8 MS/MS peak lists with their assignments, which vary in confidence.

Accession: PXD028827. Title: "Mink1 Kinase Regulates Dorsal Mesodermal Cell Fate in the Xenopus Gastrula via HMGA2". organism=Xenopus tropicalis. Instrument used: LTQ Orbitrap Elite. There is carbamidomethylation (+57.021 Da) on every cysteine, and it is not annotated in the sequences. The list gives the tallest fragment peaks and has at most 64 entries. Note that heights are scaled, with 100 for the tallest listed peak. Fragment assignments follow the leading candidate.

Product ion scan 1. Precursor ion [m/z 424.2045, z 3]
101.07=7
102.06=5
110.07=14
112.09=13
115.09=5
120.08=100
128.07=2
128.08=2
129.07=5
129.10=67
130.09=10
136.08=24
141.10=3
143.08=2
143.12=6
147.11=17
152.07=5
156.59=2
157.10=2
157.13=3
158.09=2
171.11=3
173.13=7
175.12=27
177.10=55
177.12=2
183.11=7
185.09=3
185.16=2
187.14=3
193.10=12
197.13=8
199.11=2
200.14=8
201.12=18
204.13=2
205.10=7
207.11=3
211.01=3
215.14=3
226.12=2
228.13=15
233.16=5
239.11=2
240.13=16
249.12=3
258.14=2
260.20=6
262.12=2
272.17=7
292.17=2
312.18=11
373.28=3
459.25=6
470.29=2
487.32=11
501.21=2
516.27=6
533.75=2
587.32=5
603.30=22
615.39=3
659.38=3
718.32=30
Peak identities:
| m/z | ion |
|---|---|
| 110.07 | immonium H |
| 112.09 | immonium R-17 |
| 120.08 | immonium F |
| 136.08 | immonium Y |
| 156.59 | y2(2+) |
| 158.09 | y1-17 |
| 175.12 | y1 |
| 177.10 | a2 |
| 205.10 | b2 |
| 262.12 | b3 |
| 292.17 | int YK |
| 312.18 | y2 |
| 459.25 | y3 |
| 516.27 | y4 |
| 533.75 | y9(2+) |
| 603.30 | y5 |
| 718.32 | y6 |
ID: GFGYKN(deam)SGFHR
Est. probability: 99%

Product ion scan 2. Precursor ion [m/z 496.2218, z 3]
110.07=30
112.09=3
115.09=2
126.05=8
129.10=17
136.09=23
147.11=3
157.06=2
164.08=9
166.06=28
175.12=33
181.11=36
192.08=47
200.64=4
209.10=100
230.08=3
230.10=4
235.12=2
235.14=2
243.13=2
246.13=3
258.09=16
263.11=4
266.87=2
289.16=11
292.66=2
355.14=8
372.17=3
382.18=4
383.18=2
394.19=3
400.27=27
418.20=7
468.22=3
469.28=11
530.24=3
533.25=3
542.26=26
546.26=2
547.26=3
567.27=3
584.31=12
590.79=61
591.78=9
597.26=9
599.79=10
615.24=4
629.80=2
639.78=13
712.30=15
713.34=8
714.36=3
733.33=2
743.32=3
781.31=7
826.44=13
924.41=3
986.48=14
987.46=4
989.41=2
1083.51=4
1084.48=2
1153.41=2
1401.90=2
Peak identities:
| m/z | ion |
|---|---|
| 110.07 | immonium H |
| 112.09 | immonium R-17 |
| 175.12 | y1 |
| 181.11 | a2 |
| 200.64 | y3(2+) |
| 209.10 | b2 |
| 230.10 | int PC-28 |
| 235.12 | int HP |
| 235.14 | y4-98(2+) |
| 243.13 | int LE |
| 258.09 | int PC |
| 292.66 | y5-98(2+) |
| 355.14 | int PPC |
| 400.27 | y3 |
| 468.22 | int PPCL |
| 469.28 | y4-98 |
| 542.26 | y9-98(2+) |
| 567.27 | y4 |
| 584.31 | y5-98 |
| 590.79 | y10-98(2+) |
| 597.26 | int PPCLE |
| 615.24 | int PCLED |
| 639.78 | y10(2+) |
| 712.30 | int PPCLED |
| 826.44 | y7-98 |
| 924.41 | y7 |
| 986.48 | y8-98 |
| 989.41 | b9-98 |
| 1083.51 | y9-98 |
ID: AHPPCLEDS(ph)PKR
Est. probability: 99%

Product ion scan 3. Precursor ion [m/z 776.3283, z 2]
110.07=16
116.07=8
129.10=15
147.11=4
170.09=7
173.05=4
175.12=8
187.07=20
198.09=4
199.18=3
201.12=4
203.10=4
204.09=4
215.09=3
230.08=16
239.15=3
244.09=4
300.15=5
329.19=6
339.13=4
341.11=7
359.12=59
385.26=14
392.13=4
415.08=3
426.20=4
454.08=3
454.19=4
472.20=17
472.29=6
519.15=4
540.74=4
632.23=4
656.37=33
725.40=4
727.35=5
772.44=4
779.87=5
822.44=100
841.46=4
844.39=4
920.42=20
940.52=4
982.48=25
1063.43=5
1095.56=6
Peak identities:
| m/z | ion |
|---|---|
| 173.05 | b2 |
| 175.12 | y1 |
| 187.07 | int GE |
| 230.08 | b3 |
| 244.09 | int GGE |
| 300.15 | int GEI |
| 341.11 | b4-18 |
| 359.12 | b4 |
| 385.26 | y3 |
| 454.19 | b5-18 |
| 472.20 | b5 |
| 472.29 | y4 |
| 632.23 | b6 |
| 656.37 | y6 |
| 822.44 | y8-98 |
| 920.42 | y8 |
| 982.48 | y9-98 |
| 1063.43 | y9-17 |
| 1095.56 | y10-98 |
ID: DGGEICPS(ph)PSSPIR
Est. probability: 98%

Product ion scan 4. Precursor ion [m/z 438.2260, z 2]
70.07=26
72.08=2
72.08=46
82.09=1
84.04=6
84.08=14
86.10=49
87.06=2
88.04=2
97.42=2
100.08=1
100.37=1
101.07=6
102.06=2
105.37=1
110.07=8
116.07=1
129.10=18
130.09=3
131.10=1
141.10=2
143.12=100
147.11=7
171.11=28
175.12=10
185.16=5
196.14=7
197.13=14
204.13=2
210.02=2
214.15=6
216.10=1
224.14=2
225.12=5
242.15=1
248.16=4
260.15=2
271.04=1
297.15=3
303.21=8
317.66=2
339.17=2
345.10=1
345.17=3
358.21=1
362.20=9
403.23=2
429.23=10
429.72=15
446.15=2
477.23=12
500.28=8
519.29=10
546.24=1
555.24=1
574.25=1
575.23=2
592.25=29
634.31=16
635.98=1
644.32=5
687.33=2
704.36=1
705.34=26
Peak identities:
| m/z | ion |
|---|---|
| 72.08 | immonium V |
| 84.08 | immonium K-17 |
| 86.10 | immonium L/I |
| 87.06 | immonium N |
| 88.04 | immonium D |
| 129.10 | y1-18 |
| 130.09 | y1-17 |
| 143.12 | a2 |
| 147.11 | y1 |
| 171.11 | b2 |
| 216.10 | int NT |
| 248.16 | y2 |
| 345.10 | int N(deam)DN |
| 345.17 | y3-17 |
| 362.20 | y3 |
| 446.15 | int N(deam)DNT |
| 477.23 | y4 |
| 574.25 | y5-18 |
| 575.23 | y5-17 |
| 592.25 | y5 |
| 687.33 | y6-18 |
| 705.34 | y6 |
ID: AVLN(deam)DNTK
Est. probability: 99%

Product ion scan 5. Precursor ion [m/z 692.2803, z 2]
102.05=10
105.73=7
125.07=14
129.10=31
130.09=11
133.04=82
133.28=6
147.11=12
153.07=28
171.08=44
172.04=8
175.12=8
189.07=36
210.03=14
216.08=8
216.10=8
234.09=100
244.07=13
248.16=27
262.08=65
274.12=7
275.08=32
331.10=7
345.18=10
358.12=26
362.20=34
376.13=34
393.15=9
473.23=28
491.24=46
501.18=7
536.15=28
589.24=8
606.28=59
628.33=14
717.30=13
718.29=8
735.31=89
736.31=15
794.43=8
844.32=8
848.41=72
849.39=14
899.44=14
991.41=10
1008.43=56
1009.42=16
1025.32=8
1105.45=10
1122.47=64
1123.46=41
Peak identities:
| m/z | ion |
|---|---|
| 102.05 | immonium E |
| 129.10 | y1-18 |
| 130.09 | y1-17 |
| 133.04 | a1 |
| 147.11 | y1 |
| 216.10 | int TN |
| 234.09 | a2 |
| 244.07 | b2-18 |
| 248.16 | y2 |
| 262.08 | b2 |
| 274.12 | int CI |
| 275.08 | int NC |
| 345.18 | y3-17 |
| 358.12 | b3-18 |
| 362.20 | y3 |
| 376.13 | b3 |
| 473.23 | y4-18 |
| 491.24 | y4 |
| 536.15 | b4 |
| 589.24 | y5-17 |
| 606.28 | y5 |
| 717.30 | y6-18 |
| 718.29 | y6-17 |
| 735.31 | y6 |
| 736.31 | y6 M+1 |
| 848.41 | y7 |
| 991.41 | y8-17 |
| 1008.43 | y8 |
| 1105.45 | y9-17 |
| 1122.47 | y9 |
| 1123.46 | y9 M+1 |
ID: CTNCIEDENTK
Est. probability: 99%

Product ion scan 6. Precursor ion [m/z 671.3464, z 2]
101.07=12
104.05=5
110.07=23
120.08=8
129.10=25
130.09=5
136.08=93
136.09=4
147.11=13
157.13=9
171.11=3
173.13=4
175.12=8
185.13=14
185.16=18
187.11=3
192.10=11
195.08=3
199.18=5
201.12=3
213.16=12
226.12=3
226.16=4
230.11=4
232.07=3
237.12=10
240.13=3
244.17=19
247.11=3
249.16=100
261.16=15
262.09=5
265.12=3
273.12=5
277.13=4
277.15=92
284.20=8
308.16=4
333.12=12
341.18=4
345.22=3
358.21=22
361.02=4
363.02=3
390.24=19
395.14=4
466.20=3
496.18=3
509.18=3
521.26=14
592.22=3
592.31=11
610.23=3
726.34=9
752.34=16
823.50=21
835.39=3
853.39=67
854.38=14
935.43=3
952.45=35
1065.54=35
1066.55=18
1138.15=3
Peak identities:
| m/z | ion |
|---|---|
| 129.10 | y1-18 |
| 130.09 | y1-17 |
| 136.08 | immonium Y |
| 147.11 | y1 |
| 173.13 | int VT-28 |
| 185.16 | int LV-28 |
| 201.12 | int VT |
| 213.16 | int LV |
| 226.16 | y2-18 |
| 232.07 | int CA |
| 244.17 | y2 |
| 249.16 | a2 |
| 262.09 | int TC |
| 277.15 | b2 |
| 333.12 | int TCA |
| 341.18 | y3-17 |
| 358.21 | y3 |
| 390.24 | b3 |
| 395.14 | int CAY |
| 496.18 | int TCAY |
| 509.18 | int CAYN |
| 592.31 | y5 |
| 752.34 | y6 |
| 853.39 | y7 |
| 854.38 | y7 M+1 |
| 935.43 | y8-17 |
| 952.45 | y8 |
| 1065.54 | y9 |
| 1066.55 | y9 M+1 |
ID: YLLVTCAYNPK
Est. probability: 99%

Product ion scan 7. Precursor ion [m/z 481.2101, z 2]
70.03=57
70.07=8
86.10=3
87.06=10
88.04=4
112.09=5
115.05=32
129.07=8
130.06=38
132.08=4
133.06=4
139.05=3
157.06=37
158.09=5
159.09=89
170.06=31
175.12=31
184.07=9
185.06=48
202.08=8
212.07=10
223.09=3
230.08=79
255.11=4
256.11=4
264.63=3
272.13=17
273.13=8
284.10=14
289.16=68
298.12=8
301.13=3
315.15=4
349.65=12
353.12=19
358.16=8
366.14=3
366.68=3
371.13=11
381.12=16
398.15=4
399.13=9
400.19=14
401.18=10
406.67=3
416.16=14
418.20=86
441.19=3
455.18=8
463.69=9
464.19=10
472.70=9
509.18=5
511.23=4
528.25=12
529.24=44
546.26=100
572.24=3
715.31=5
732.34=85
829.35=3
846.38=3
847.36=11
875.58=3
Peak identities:
| m/z | ion |
|---|---|
| 87.06 | immonium N |
| 88.04 | a1 |
| 112.09 | immonium R-17 |
| 158.09 | y1-17 |
| 159.09 | immonium W |
| 175.12 | y1 |
| 202.08 | a2 |
| 212.07 | b2-18 |
| 230.08 | b2 |
| 264.63 | y4-18(2+) |
| 272.13 | y2-17 |
| 273.13 | int NW-28 |
| 289.16 | y2 |
| 301.13 | int NW |
| 315.15 | int WQ |
| 358.16 | y5-17(2+) |
| 366.68 | y5(2+) |
| 398.15 | b3-18 |
| 399.13 | b3-17 |
| 400.19 | y3-18 |
| 401.18 | y3-17 |
| 416.16 | b3 |
| 418.20 | y3 |
| 472.70 | precursor-17(2+) |
| 528.25 | y4-18 |
| 529.24 | y4-17 |
| 546.26 | y4 |
| 715.31 | y5-17 |
| 732.34 | y5 |
| 829.35 | y6-17 |
| 846.38 | y6 |
ID: N(deam)NWQENR
Est. probability: 55%
Alternatives: NN(deam)WQENR [40%]
The fragments leave the site open.

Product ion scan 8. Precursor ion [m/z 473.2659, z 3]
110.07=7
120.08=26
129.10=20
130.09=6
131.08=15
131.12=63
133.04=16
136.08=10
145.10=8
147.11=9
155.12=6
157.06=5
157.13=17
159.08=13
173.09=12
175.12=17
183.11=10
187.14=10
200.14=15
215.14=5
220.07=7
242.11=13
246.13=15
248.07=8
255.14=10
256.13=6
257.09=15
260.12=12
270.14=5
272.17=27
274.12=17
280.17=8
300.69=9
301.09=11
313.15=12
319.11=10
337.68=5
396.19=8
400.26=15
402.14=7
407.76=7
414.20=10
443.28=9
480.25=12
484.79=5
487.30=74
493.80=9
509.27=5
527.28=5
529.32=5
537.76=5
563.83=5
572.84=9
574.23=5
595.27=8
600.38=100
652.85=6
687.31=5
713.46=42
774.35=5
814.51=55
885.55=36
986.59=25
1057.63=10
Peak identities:
| m/z | ion |
|---|---|
| 131.08 | int SA-28 |
| 133.04 | immonium C(cam) |
| 145.10 | int AT-28 |
| 159.08 | int SA |
| 173.09 | int AT |
| 175.12 | y1 |
| 187.14 | int TI-28 |
| 215.14 | int TI |
| 220.07 | int CS-28 |
| 242.11 | int SAT-18 |
| 246.13 | a2 |
| 248.07 | int CS |
| 255.14 | y2-17 |
| 260.12 | int SAT |
| 272.17 | y2 |
| 274.12 | b2 |
| 300.69 | y5(2+) |
| 301.09 | int CSA-18 |
| 319.11 | int CSA |
| 400.26 | y3 |
| 407.76 | y7(2+) |
| 443.28 | y8(2+) |
| 484.79 | y9-18(2+) |
| 487.30 | y4 |
| 493.80 | y9(2+) |
| 529.32 | y10(2+) |
| 563.83 | y11-18(2+) |
| 572.84 | y11(2+) |
| 600.38 | y5 |
| 652.85 | y12(2+) |
| 687.31 | b7-18 |
| 713.46 | y6 |
| 814.51 | y7 |
| 885.55 | y8 |
| 986.59 | y9 |
| 1057.63 | y10 |
ID: LCSATATILSKPR
Est. probability: 99%